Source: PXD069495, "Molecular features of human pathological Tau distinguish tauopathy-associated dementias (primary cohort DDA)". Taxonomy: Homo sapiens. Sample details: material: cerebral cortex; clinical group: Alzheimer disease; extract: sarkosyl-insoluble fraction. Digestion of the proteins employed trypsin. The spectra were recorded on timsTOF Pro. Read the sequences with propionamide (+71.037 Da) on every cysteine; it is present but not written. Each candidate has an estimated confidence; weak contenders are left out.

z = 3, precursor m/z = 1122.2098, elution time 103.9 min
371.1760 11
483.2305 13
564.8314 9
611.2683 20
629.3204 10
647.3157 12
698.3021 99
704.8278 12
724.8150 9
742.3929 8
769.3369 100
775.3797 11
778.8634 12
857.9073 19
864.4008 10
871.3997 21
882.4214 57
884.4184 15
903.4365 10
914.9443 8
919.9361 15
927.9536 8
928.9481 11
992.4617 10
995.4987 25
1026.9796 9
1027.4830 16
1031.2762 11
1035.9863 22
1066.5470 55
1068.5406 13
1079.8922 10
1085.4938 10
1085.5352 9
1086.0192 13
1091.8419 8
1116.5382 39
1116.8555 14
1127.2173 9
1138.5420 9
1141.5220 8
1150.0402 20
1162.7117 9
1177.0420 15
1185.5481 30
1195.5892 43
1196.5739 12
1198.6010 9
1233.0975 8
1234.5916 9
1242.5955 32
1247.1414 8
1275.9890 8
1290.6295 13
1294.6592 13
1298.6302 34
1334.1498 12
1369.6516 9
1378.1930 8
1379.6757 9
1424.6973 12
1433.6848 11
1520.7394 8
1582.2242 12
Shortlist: {"QQNFNTGIKDFDFWLSEVEALLASEDYGK": 0.90}
Modifications: none
Molecular formula: C153H222N36O50
Monoisotopic mass: 3363.5936 Da
Mass error: +4.2 ppm
Share of listed intensity explained: 63%
Backbone bonds with an ion: 13 of 28
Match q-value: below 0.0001
Source protein: Spectrin alpha chain, non-erythrocytic 1 (SPTAN1, Q13813)
Residues: 1660-1688
Species: Homo sapiens
Neutral mass: 3363.608 Da
Stretches of unproven order: Q1-I8, K9-F11, F13-W14, S16-E17, E25-K29
Peak assignments: 769.3369 -> y7; 698.3021 -> y6; 882.4214 -> y8; 1066.5470 -> y10; 1195.5892 -> y11; 1116.5382 -> parent-NH3^3; 1298.6302 -> b22^2; 1185.5481 -> b20^2; 995.4987 -> y9; 1035.9863 -> b17^2; 871.3997 -> b14^2; 1150.0402 -> b19^2; 611.2683 -> y5; 1027.4830 -> b17-NH3^2; 1177.0420 -> b20-NH3^2; 1294.6592 -> y12; 647.3157 -> b11^2; 704.8278 -> b12^2; 1334.1498 -> b23^2; 1433.6848 -> b25-NH3^2; 864.4008 -> y8-H2O; 903.4365 -> b8; 1026.9796 -> b17-H2O^2; 1085.5352 -> b18^2; 927.9536 -> b15^2; 1141.5220 -> b19-NH3^2; 1233.0975 -> b21-H2O^2